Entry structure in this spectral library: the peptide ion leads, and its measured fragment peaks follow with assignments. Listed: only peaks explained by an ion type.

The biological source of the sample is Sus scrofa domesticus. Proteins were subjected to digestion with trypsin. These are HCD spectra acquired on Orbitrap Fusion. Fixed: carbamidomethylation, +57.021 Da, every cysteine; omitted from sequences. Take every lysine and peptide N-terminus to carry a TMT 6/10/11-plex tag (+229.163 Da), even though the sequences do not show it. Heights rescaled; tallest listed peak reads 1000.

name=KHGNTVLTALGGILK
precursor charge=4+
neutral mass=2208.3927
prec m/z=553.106
Peak & ProductMz & RA & label \\
1 & 110.07 & 335 & imm H \\
2 & 230.17 & 553 & intact tag \\
3 & 376.28 & 1000 & y1 \\
4 & 489.36 & 838 & y2 \\
5 & 489.80 & 106 & b5-H2O 2+ \\
6 & 498.80 & 257 & b5 2+ \\
7 & 548.34 & 574 & b6 2+ \\
8 & 604.88 & 345 & b7 2+ \\
9 & 646.40 & 495 & b8-H2O 2+ \\
10 & 655.40 & 279 & b8 2+ \\
11 & 659.46 & 76 & y4 \\
12 & 681.92 & 223 & b9-H2O 2+ \\
13 & 690.92 & 242 & b9 2+ \\
14 & 716.49 & 209 & y5 \\
15 & 804.48 & 70 & b12 2+ \\
Reliability: very high, 99%

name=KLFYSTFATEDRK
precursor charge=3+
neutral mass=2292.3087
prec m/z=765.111
Peak & ProductMz & RA & label \\
1 & 120.08 & 60 & imm F \\
2 & 136.08 & 60 & imm Y \\
3 & 230.17 & 1000 & intact tag \\
4 & 266.69 & 210 & y2 2+ \\
5 & 324.21 & 60 & y3 2+ \\
6 & 350.76 & 46 & b2 2+ \\
7 & 376.28 & 247 & y1 \\
8 & 424.29 & 81 & b3 2+ \\
9 & 505.83 & 83 & b4 2+ \\
10 & 515.35 & 55 & y2-NH3 \\
11 & 532.38 & 90 & y2 \\
12 & 549.34 & 56 & b5 2+ \\
13 & 587.43 & 69 & b1 \\
14 & 599.86 & 72 & b6 2+ \\
15 & 600.36 & 77 & b6 2+ iso1 \\
16 & 630.38 & 50 & y3-NH3 \\
17 & 708.92 & 59 & b8 2+ \\
18 & 759.10 & 72 & parent-H2O 3+ \\
19 & 759.43 & 240 & b9 2+ \\
20 & 853.95 & 59 & y12 2+ \\
21 & 948.53 & 50 & y6 \\
Reliability: very high, 99%

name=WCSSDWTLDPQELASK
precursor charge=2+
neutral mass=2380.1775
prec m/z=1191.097
Peak & ProductMz & RA & label \\
1 & 101.07 & 21 & imm Q \\
2 & 159.09 & 30 & imm W \\
3 & 226.12 & 62 & int PQ \\
4 & 230.17 & 882 & intact tag \\
5 & 355.16 & 79 & int PQE \\
6 & 376.28 & 306 & y1 \\
7 & 388.25 & 91 & a1 \\
8 & 416.25 & 175 & b1 \\
9 & 463.31 & 306 & y2 \\
10 & 534.34 & 215 & y3 \\
11 & 548.28 & 77 & a2 \\
12 & 576.28 & 144 & b2 \\
13 & 635.32 & 46 & a3 \\
14 & 647.43 & 160 & y4 \\
15 & 663.31 & 68 & b3 \\
16 & 750.34 & 66 & b4 \\
17 & 776.47 & 80 & y5 \\
18 & 865.37 & 532 & b5 \\
19 & 1001.58 & 1000 & y7 \\
20 & 1023.45 & 90 & a6 \\
21 & 1051.45 & 111 & b6 \\
22 & 1152.50 & 72 & b7 \\
23 & 1380.61 & 305 & b9 \\
Reliability: very high, 99%